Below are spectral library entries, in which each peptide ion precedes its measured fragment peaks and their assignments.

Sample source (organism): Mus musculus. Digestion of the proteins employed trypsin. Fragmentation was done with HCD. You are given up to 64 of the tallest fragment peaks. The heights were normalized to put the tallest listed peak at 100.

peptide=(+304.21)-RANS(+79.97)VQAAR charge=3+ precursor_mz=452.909
[112.088,5] = imm(R-NH3)|[115.087,5]|[116.071,4]|[141.103,3]|[158.093,13] = y1-NH3|[175.120,43] = y1
[229.131,8] = y2-NH3|[231.162,10] = b1^2|[246.157,6] = y2|[252.684,8]|[266.681,4] = b2^2|[300.168,5] = y3-NH3
[309.705,6]|[317.195,15] = y3|[323.703,7] = b3^2|[349.700,5]|[353.221,4]|[358.214,27] = b4-H3PO4^2
[367.219,3]|[376.724,7]|[385.237,8]|[393.751,7]|[407.748,11] = b5-H3PO4^2|[414.246,9]
[420.250,100] = precursor-H3PO4^3|[426.254,85]|[427.243,4] = y4-H2O|[428.227,12] = y4-NH3|[444.291,9]|[445.254,34] = y4
[455.238,7]|[457.780,5]|[471.778,23] = b6-H3PO4^2|[480.783,9]|[493.299,7]|[507.296,13] = b7-H3PO4^2
[515.328,7] = b2-NH3|[516.302,8]|[520.766,6] = b6^2|[540.792,9]|[542.795,4]|[543.301,7]
[543.801,11]|[544.323,21] = y5|[549.303,19]|[549.802,48]|[551.811,30]|[552.312,42]
[554.307,6]|[558.307,9]|[558.807,21]|[560.816,13]|[561.317,18]|[563.800,6]
[566.308,5]|[572.805,3]|[613.344,17] = y6-H3PO4|[629.371,8] = b3-NH3|[631.355,4]|[698.393,6]
[710.361,3]|[727.387,12] = y7-H3PO4|[798.425,23] = y8-H3PO4|[816.435,8]
Assignment confidence: 99%

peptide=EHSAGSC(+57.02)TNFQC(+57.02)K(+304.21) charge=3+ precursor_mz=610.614
[110.072,6] = imm(H)|[116.017,5]|[120.081,78] = imm(F)|[153.066,7]|[165.103,10]|[194.648,5]
[216.099,8] = internal TN|[221.104,11]|[230.171,7]|[234.124,6] = internal NF-CO|[244.076,5]|[245.093,5]
[249.099,23] = b2-H2O|[250.083,5]|[262.119,6] = internal NF|[267.109,43] = b2|[276.135,10] = internal FQ|[285.120,5] = b6^2
[305.215,14] = tag ion|[306.180,12] = y2^2|[318.146,8]|[336.131,17] = b3-H2O|[352.144,7]|[354.142,16] = b3
[361.149,14]|[361.204,15]|[363.167,5] = internal TNF|[370.155,5]|[376.130,4] = internal C(+57.02)TN|[388.289,10]
[389.158,7]|[407.168,14] = b4-H2O|[425.179,7] = b4|[426.225,4]|[451.321,100] = y1|[464.190,13] = b5-H2O
[482.201,16] = b5|[533.212,14]|[537.210,5] = b10-H2O^2|[551.222,23] = b6-H2O|[568.249,5]|[569.233,22] = b6
[586.259,4]|[594.326,4] = y2-NH3|[620.244,9]|[638.254,10]|[693.242,6]|[701.269,5] = a7
[711.253,16] = b7-H2O|[721.292,6]|[721.399,7] = y3-H2O|[722.384,49] = y3-NH3|[729.264,18] = b7|[739.411,37] = y3
[794.290,6]|[812.301,16] = b8-H2O|[825.321,5]|[830.312,10] = b8|[886.479,11] = y4|[908.334,4]
[926.344,20] = b9-H2O|[944.354,30] = b9|[1073.412,4] = b10-H2O|[1091.423,7] = b10
Assignment confidence: 99%